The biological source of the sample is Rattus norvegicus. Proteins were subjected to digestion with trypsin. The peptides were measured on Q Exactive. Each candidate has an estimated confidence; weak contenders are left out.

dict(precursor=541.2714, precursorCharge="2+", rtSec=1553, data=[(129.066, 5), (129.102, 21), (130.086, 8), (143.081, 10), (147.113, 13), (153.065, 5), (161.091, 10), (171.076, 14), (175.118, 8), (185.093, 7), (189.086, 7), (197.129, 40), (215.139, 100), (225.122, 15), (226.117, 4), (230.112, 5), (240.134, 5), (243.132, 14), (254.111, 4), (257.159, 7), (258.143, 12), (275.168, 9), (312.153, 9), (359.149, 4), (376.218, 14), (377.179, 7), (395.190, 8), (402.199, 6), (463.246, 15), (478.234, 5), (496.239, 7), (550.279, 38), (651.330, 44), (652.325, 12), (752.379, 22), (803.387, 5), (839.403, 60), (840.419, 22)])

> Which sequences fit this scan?
ELSTTSSTQK
Assignment confidence: 99%

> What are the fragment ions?
147.113 = y1, 275.168 = y2, 376.218 = y3, 463.246 = y4, 550.279 = y5, 651.330 = y6, 752.379 = y7, 839.403 = y8, 243.132 = b2, 129.102 = y1-H2O, 130.086 = y1-NH3, 257.159 = y2-H2O, 258.143 = y2-NH3, 225.122 = b2-H2O, 312.153 = b3-H2O, 215.139 = a2, 161.091 = int ST-CO, 171.076 = int ST-H2O, 189.086 = int ST, 230.112 = int TQ

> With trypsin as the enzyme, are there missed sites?
Missed cleavages: none.

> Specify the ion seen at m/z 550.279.
m/z 550.279 is assigned as y5, that is, the last 5 residues (SSTQK), charge 1+.